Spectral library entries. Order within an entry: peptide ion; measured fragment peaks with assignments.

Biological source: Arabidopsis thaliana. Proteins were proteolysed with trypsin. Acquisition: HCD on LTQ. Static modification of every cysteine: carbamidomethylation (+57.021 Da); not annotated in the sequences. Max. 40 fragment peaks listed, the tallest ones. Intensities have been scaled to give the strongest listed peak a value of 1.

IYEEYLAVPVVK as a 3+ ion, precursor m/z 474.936
mz 110.071 abund 0.14
mz 120.081 abund 1.00
mz 129.102 abund 0.38 y1-18
mz 130.086 abund 0.13 y1-17
mz 132.102 abund 0.21
mz 136.075 abund 0.60 imm. Y
mz 147.112 abund 0.26 y1
mz 169.133 abund 0.17
mz 175.119 abund 0.13
mz 185.164 abund 0.19
mz 197.128 abund 0.34
mz 201.123 abund 0.27
mz 219.132 abund 0.15
mz 221.654 abund 0.19 y4(2+)
mz 233.164 abund 0.27
mz 246.180 abund 0.33 y2
mz 249.159 abund 0.15 a2
mz 251.149 abund 0.22
mz 261.157 abund 0.16
mz 277.154 abund 0.15 b2
mz 293.112 abund 0.15
mz 296.196 abund 0.18 internal VPV
mz 299.700 abund 0.12
mz 300.200 abund 0.14
mz 310.693 abund 0.16
mz 315.166 abund 0.12
mz 318.177 abund 0.11
mz 388.253 abund 0.11
mz 406.196 abund 0.12 b3
mz 422.154 abund 0.21 internal YEE
mz 431.261 abund 0.17
mz 442.302 abund 0.70 y4
mz 462.245 abund 0.21
mz 465.242 abund 0.24
mz 535.240 abund 0.12 b4
mz 541.372 abund 0.14 y5
mz 598.402 abund 0.16
mz 599.396 abund 0.16
mz 612.405 abund 0.30 y6
mz 688.398 abund 0.27
Chance of being right: 99%

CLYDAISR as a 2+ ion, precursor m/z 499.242
mz 110.071 abund 0.16
mz 120.081 abund 0.29
mz 129.102 abund 0.58
mz 130.086 abund 0.16
mz 133.043 abund 0.15 a1
mz 133.086 abund 0.16
mz 136.075 abund 0.76 imm. Y
mz 143.118 abund 0.17
mz 147.112 abund 0.31
mz 155.117 abund 0.10
mz 157.097 abund 0.42
mz 157.133 abund 0.18
mz 159.076 abund 0.15
mz 159.092 abund 0.10
mz 171.112 abund 0.13
mz 175.119 abund 0.44 y1
mz 183.112 abund 0.16
mz 187.070 abund 0.09
mz 187.108 abund 0.16
mz 197.128 abund 0.10
mz 201.123 abund 0.13
mz 237.122 abund 0.14
mz 244.092 abund 0.14
mz 246.126 abund 0.82 a2
mz 272.125 abund 0.30
mz 274.122 abund 0.18 b2
mz 310.175 abund 0.36
mz 315.165 abund 0.14
mz 341.217 abund 0.12
mz 343.160 abund 0.16
mz 369.182 abund 0.11
mz 446.271 abund 0.25 y4
mz 457.243 abund 0.24
mz 558.291 abund 0.44
mz 561.298 abund 0.21 y5
mz 657.359 abund 0.23
mz 724.361 abund 0.47 y6
mz 728.396 abund 0.28
mz 843.423 abund 0.38
mz 900.443 abund 1.00
Chance of being right: 99%

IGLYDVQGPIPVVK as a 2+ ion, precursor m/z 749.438
mz 120.081 abund 0.23
mz 129.102 abund 0.15 y1-18
mz 130.086 abund 0.11 y1-17
mz 133.060 abund 0.24
mz 136.075 abund 0.75 imm. Y
mz 143.118 abund 0.13 a2
mz 147.113 abund 0.23 y1
mz 159.091 abund 0.51
mz 171.113 abund 0.30 b2
mz 173.128 abund 0.10
mz 183.149 abund 0.14
mz 185.164 abund 0.34
mz 187.144 abund 0.10
mz 197.128 abund 0.16 internal PV
mz 201.123 abund 0.14
mz 213.159 abund 0.13
mz 223.107 abund 0.22
mz 228.134 abund 0.12 internal VQ
mz 239.175 abund 0.10
mz 244.165 abund 0.11
mz 246.180 abund 0.26 y2
mz 249.160 abund 0.11
mz 251.103 abund 0.10 internal YD-28
mz 279.097 abund 0.13 internal YD
mz 284.196 abund 0.35 b3
mz 296.196 abund 0.13 internal PVV
mz 392.182 abund 0.15 internal LYD
mz 419.265 abund 0.10 y8(2+)
mz 437.180 abund 0.14
mz 442.301 abund 1.00 y4
mz 449.201 abund 0.15 internal GLYD
mz 548.269 abund 0.11
mz 652.438 abund 0.12 y6
mz 709.460 abund 0.47 y7
mz 820.494 abund 0.27 y8-17
mz 837.519 abund 0.23 y8
mz 936.590 abund 0.19 y9
mz 961.463 abund 0.21
mz 1051.617 abund 0.30 y10
mz 1214.676 abund 0.20 y11
Chance of being right: 99%